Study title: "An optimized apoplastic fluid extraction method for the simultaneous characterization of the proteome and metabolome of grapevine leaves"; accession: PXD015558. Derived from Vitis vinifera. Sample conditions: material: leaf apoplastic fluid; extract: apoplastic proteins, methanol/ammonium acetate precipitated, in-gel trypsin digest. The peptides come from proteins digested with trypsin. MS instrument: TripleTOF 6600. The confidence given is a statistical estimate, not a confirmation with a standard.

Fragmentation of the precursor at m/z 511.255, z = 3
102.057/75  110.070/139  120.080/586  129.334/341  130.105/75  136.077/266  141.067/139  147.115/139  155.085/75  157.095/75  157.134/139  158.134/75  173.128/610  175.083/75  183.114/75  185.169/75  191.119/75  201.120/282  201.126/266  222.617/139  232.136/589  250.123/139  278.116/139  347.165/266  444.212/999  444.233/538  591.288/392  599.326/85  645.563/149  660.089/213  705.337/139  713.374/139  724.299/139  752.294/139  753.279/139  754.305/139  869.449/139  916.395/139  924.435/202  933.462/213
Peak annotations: 232.136 (y2); 347.165 (y3); 444.212 (y4); 222.617 (y4++); 591.288 (y5); 705.337 (y6); 201.126 (b2); 599.326 (b6); 713.374 (b7); 916.395 (y8-NH3); 183.114 (b2-H2O); 924.435 (b9-NH3); 173.128 (a2); 157.095 (int VG); 102.057 (imm. E); 120.080 (imm. F)
Call: SLVGELNNNFPDGR (0.99)
PTMs: none
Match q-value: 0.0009